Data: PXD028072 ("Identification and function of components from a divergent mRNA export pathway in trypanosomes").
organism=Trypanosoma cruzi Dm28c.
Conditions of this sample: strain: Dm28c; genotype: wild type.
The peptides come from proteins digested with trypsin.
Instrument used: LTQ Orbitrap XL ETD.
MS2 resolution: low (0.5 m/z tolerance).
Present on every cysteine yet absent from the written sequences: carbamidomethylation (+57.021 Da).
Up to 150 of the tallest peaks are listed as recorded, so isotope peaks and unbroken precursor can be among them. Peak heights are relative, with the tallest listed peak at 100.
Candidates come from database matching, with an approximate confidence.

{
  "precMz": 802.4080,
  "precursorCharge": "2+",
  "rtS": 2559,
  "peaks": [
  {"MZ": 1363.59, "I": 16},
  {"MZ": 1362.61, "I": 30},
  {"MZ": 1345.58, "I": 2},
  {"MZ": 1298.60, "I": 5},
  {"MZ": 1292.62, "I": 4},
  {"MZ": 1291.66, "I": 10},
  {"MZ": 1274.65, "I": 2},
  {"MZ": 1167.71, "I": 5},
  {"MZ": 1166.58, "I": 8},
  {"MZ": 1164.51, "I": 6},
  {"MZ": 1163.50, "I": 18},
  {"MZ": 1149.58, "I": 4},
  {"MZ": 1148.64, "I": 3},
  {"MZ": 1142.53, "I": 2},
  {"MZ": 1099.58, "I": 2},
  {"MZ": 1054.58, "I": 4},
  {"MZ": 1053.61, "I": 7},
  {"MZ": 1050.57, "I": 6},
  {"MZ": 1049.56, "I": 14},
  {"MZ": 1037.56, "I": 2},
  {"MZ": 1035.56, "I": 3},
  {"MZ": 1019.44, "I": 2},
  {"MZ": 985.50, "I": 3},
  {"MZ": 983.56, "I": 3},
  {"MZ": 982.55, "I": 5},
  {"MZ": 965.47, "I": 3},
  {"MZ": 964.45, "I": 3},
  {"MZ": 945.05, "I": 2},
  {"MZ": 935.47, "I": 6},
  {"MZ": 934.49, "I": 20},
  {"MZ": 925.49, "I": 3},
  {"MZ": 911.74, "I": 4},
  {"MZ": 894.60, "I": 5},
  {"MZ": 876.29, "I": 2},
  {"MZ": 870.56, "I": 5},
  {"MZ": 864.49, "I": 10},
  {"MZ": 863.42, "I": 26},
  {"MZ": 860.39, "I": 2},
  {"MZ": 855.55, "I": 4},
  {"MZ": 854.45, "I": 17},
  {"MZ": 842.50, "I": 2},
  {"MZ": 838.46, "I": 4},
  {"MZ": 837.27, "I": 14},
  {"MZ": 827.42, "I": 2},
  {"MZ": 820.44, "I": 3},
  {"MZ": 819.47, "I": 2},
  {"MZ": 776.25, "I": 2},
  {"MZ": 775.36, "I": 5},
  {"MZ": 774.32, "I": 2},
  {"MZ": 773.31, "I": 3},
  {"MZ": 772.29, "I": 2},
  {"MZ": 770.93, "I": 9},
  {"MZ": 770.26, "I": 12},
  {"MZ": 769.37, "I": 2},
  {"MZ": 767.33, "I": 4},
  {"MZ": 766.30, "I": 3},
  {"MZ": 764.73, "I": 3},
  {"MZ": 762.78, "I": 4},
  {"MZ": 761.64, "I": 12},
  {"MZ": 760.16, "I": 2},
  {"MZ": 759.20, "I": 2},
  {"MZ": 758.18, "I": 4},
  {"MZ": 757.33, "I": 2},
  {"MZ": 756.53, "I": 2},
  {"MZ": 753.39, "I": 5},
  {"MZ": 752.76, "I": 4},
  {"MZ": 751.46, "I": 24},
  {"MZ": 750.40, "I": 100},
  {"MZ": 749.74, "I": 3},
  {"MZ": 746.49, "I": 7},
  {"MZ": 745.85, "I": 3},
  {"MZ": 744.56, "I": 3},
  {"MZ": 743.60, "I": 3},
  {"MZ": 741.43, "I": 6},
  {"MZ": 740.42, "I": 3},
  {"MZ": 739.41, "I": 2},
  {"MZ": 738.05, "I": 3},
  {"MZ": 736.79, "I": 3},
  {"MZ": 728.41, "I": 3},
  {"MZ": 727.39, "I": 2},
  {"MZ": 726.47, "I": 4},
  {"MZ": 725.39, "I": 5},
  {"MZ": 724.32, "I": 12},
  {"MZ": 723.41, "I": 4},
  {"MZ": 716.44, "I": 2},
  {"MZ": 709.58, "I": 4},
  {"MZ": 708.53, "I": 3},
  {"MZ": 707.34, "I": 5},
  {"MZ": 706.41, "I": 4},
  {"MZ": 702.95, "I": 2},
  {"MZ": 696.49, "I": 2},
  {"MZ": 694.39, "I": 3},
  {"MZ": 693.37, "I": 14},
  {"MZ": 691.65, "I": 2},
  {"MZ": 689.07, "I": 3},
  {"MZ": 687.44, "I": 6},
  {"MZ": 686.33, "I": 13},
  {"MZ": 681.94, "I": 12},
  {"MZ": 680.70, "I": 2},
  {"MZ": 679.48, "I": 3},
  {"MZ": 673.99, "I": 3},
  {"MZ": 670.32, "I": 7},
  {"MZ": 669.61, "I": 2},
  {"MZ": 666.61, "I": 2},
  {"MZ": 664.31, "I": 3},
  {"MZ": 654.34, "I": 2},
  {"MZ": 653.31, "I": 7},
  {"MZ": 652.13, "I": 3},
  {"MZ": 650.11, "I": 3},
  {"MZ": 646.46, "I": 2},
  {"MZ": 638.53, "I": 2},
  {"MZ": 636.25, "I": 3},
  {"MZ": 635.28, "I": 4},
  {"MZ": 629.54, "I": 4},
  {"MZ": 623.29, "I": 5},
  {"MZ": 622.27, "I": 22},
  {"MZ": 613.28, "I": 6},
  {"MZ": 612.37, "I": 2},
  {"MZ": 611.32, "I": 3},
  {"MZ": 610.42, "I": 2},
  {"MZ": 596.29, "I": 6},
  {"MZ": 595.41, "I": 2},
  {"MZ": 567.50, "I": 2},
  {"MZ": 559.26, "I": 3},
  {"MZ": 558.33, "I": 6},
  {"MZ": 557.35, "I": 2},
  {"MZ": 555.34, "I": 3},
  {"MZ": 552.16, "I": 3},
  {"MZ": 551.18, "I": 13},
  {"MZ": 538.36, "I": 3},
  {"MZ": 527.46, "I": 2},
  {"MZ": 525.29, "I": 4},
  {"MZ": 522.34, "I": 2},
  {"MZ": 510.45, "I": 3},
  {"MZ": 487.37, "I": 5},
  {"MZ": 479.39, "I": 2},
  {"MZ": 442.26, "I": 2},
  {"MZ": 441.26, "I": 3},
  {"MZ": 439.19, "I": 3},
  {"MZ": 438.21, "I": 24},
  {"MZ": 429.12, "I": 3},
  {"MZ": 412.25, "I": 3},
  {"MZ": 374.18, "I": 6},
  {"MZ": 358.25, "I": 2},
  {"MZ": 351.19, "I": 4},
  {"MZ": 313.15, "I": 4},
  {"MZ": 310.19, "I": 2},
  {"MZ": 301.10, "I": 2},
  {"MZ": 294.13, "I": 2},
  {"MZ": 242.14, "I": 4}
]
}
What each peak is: 294.13 -> y2 +M[Oxidation]K | 351.19 -> y3 +G | 438.21 -> y4 +S | 551.18 -> y5 +I | 622.27 -> y6 +A | 693.37 -> y7 +A | 750.40 -> y8 +G | 863.42 -> y9 +I | 934.49 -> y10 +A | 1049.56 -> y11 +D | 1163.50 -> y12 +N | 1291.66 -> y13 +Q | 1362.61 -> y14 +A | 681.94 -> y14²⁺ | 242.14 -> b2 +IQ | 313.15 -> b3 +A | 441.26 -> b4 +Q | 555.34 -> b5 +N | 670.32 -> b6 +D | 741.43 -> b7 +A | 854.45 -> b8 +I | 982.55 -> b10 +GA | 1053.61 -> b11 +A | 1166.58 -> b12 +I | 1274.65 -> y13-NH3 | 538.36 -> b5-NH3 | 653.31 -> b6-NH3 | 723.41 -> b7-H2O | 724.32 -> b7-NH3 | 964.45 -> b10-H2O | 965.47 -> b10-NH3 | 1035.56 -> b11-H2O | 1148.64 -> b12-H2O | 1149.58 -> b12-NH3 | 439.19 -> y4 13C | 552.16 -> y5 13C | 623.29 -> y6 13C | 654.34 -> b6-NH3 13C | 694.39 -> y7 13C | 725.39 -> b7-NH3 13C | 751.46 -> y8 13C | 855.55 -> b8 13C | 864.49 -> y9 13C | 935.47 -> y10 13C | 983.56 -> b10 13C | 1050.57 -> y11 13C | 1054.58 -> b11 13C | 1164.51 -> y12 13C | 1167.71 -> b12 13C | 1363.59 -> y14 13C
Matches:
1. IQAQNDAIGAAISGM[Oxidation]K - firm
Modifications: oxidation on M15; Calculated monoisotopic mass: 1602.8036 Da; Precursor error: -1.3 ppm; Share of listed intensity explained: 60%; Bond coverage: 13 of 15; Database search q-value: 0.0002; Protein: Flagellar attachment zone protein 1 (TCDM_07343, V5BAB9); Residues: 238-253; Measured neutral mass: 1602.801 Da; Order taken from the database: I1-Q2, M15-K16